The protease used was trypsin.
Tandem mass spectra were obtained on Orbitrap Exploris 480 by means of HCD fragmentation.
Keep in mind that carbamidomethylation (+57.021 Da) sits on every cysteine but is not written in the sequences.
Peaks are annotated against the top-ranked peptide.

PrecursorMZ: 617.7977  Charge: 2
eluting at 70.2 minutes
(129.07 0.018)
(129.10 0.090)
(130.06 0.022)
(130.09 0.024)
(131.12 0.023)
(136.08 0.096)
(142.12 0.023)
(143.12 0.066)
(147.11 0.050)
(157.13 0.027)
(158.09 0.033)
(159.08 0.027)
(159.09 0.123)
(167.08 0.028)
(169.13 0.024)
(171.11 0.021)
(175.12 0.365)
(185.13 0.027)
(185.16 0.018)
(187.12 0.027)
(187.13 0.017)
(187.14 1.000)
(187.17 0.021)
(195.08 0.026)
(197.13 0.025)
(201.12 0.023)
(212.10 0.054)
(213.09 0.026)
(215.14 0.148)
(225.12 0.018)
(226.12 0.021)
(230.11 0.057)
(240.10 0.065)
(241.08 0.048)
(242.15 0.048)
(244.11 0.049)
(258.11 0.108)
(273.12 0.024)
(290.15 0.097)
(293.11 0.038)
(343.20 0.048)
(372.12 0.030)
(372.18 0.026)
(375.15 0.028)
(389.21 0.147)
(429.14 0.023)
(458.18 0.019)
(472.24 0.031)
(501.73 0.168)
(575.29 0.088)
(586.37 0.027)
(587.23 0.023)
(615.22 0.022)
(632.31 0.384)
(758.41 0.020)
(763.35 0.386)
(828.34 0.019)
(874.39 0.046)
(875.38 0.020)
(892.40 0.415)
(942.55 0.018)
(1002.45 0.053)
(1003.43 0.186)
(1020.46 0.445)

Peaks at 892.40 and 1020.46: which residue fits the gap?
The observed gap, 128.06, agrees with the residue mass of glutamine (Q), 128.06.

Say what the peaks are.
175.12  y1 +R
290.15  y2 +D
389.21  y3 +V
575.29  y4 +W
632.31  y5 +G
763.35  y6 +M
892.40  y7 +E
1020.46  y8 +Q
215.14  b2 +TL
343.20  b3 +Q
472.24  b4 +E
158.09  y1-NH3
273.12  y2-NH3
874.39  y7-H2O
875.38  y7-NH3
1002.45  y8-H2O
1003.43  y8-NH3
501.73  y8-H2O 2+
197.13  b2-H2O
187.14  a2
230.11  int QE-CO
240.10  int QE-H2O
242.15  int LQ
244.11  int GW
258.11  int QE
375.15  int MGW
159.09  imm(W)

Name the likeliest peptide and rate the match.
#1 TLQEMGWVDR	secure, 99%

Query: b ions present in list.
b2, b3 and b4.

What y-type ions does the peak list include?
y1, y2, y3, y4, y5, y6, y7 and y8.

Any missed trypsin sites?
None were missed.

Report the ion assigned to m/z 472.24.
Ion b4 is the peak at m/z 472.24: the first 4 residues (TLQE), charge 1+.